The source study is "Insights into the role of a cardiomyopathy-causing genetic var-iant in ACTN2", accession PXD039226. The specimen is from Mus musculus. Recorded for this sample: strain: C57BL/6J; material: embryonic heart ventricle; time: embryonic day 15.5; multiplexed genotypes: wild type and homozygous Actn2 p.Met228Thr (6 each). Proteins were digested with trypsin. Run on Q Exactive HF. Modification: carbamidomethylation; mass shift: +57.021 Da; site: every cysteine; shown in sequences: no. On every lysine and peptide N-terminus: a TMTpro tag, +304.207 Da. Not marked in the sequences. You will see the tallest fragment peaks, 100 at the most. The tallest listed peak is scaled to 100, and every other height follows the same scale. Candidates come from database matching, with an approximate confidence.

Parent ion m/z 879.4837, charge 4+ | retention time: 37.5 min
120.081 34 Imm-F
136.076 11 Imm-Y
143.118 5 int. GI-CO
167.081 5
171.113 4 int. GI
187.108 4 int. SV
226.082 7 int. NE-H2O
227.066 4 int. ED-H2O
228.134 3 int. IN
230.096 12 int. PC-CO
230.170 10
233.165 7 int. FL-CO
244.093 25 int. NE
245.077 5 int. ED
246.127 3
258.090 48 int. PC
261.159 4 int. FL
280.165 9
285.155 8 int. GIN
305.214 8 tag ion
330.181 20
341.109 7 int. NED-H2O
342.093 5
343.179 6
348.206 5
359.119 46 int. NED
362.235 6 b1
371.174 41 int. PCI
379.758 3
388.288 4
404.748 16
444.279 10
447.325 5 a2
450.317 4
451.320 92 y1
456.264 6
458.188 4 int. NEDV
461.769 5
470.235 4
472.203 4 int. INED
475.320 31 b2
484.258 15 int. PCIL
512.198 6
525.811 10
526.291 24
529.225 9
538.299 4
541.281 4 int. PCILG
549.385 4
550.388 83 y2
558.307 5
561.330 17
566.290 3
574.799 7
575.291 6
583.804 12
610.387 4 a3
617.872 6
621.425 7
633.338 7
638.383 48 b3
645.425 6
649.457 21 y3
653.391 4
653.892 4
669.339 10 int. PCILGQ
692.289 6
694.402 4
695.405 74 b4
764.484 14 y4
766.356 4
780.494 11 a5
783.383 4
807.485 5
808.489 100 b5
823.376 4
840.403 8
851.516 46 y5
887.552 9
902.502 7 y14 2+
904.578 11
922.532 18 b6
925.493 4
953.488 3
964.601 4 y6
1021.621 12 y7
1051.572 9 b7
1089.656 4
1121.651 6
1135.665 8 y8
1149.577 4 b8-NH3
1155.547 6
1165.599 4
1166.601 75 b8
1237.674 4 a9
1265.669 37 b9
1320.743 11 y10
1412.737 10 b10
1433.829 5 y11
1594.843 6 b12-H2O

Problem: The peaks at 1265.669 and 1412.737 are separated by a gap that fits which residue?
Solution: A difference of 147.068 is observed; it matches phenylalanine (F), residue mass 147.068.

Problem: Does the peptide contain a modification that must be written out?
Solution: No, nothing to report.

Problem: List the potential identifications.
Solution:
  GLYGINEDVFLSVPCILGQNGISDVVK [0.99]

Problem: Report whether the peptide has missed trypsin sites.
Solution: None were missed.

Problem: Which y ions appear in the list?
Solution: y1, y2, y3, y4, y5, y6, y7, y8, y10, y11 and y14.

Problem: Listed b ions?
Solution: b1, b2, b3, b4, b5, b6, b7, b8, b9 and b10.